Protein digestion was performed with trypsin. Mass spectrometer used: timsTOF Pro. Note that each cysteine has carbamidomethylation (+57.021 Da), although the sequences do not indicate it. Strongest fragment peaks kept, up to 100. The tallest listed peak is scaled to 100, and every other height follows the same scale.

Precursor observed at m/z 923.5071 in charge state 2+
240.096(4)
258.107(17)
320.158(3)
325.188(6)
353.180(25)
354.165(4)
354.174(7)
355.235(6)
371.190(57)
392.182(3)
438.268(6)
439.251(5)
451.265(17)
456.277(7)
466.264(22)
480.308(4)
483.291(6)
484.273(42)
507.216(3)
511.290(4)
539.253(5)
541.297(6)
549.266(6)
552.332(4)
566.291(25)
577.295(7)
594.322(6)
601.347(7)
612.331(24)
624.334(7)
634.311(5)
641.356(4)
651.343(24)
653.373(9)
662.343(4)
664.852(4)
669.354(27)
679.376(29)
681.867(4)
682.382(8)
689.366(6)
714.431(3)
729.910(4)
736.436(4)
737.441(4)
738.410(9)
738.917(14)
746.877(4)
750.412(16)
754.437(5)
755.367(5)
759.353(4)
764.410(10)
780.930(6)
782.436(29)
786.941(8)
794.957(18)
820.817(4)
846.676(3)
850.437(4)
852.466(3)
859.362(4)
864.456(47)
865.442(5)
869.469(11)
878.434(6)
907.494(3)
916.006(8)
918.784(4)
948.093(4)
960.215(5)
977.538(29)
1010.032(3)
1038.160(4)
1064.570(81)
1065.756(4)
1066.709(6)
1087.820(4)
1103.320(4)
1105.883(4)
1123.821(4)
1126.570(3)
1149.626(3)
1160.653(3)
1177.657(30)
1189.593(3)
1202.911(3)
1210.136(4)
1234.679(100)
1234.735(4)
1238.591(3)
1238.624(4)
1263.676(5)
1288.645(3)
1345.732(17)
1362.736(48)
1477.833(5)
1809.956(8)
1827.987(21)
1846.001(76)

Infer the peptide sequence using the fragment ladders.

A neutral mass of 1845.000 Da follows from the precursor at m/z 923.5071 with charge 2+.

Start at 19.018 (water plus a proton) and follow the y series from the C-terminus:
y? 451.265: +432.247 = a gap that this step does not resolve
y? 566.291: +115.026 = D
y? 679.376: +113.085 = L/I
y? 750.412: +71.036 = A
y? 864.456: +114.044 = N
y? 977.538: +113.082 = L/I
y? 1064.570: +87.032 = S
y? 1177.657: +113.087 = L/I
y? 1234.679: +57.022 = G
y? 1362.736: +128.057 = Q
From the end of the y ladder to the whole peptide (MH+): 483.27 = a gap that this step does not resolve

In the b series, reading runs from the N-terminus and begins at a proton (1.007):
b2 258.107: +257.100 = a gap, perhaps A + W, or C(+57.02) + P, or E + Q
b3 371.190: +113.083 = L/I
b4 484.273: +113.083 = L/I
b5 612.331: +128.058 = Q
b6 669.354: +57.023 = G
b7 782.436: +113.082 = L/I
b8 869.469: +87.033 = S

From these steps alone: [gap 257.100]LLQGLSLNALD[gap 432.247]. I and L are not distinguished.

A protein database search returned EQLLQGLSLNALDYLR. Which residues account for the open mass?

EQ accounts for the 257.100 gap (calc. 257.101).
YLR accounts for the 432.247 gap (calc. 432.249).
Total: 1845.000 Da calculated, 1845.000 Da from the precursor.

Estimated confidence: 99%
Peak assignments: [(451.265, "y3"), (566.291, "y4"), (679.376, "y5"), (750.412, "y6"), (864.456, "y7"), (977.538, "y8"), (1064.570, "y9"), (1177.657, "y10"), (1234.679, "y11"), (1362.736, "y12"), (681.867, "y12²⁺"), (738.410, "y13²⁺"), (794.957, "y14²⁺"), (258.107, "b2"), (371.190, "b3"), (484.273, "b4"), (612.331, "b5"), (669.354, "b6"), (782.436, "b7"), (869.469, "b8"), (549.266, "y4-NH3"), (662.343, "y5-NH3"), (240.096, "b2-H2O"), (353.180, "b3-H2O"), (354.165, "b3-NH3"), (466.264, "b4-H2O"), (594.322, "b5-H2O"), (651.343, "b6-H2O"), (1149.626, "b11-H2O"), (1263.676, "b12-NH3"), (456.277, "a4"), (641.356, "a6"), (754.437, "a7"), (1846.001, "precursor"), (355.235, "internal QLL"), (392.182, "internal LDY"), (483.291, "internal QLLQ"), (738.917, "y13²⁺ M+1")]